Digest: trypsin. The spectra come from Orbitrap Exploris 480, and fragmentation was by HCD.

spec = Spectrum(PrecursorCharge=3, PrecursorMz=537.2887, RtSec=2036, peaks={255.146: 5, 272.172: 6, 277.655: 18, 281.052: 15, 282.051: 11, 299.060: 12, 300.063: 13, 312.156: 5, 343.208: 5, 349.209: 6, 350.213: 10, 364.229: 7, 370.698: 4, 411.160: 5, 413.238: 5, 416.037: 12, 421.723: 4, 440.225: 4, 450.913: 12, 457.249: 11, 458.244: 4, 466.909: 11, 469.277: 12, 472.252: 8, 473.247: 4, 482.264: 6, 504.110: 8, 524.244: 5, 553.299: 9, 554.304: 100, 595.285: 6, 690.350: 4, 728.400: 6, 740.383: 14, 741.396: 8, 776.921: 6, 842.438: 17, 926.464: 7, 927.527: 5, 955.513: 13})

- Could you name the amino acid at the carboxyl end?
  Arginine (R)

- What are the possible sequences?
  {"LVEALSAWWPNAPR": "confident, 99%"}

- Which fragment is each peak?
  554.304 [y5]; 277.655 [y5++]; 740.383 [y6]; 457.249 [y4]; 926.464 [y7]; 272.172 [y2]; 413.238 [b4]; 255.146 [y2-NH3]; 343.208 [y3]; 370.698 [y6++]; 440.225 [y4-NH3]; 690.350 [y12-H2O++]

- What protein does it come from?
  Molecular chaperone DnaK (BHS09_26750, A0AAE6KUI2), residues 418 to 431; number of other genes with the same peptide: 1.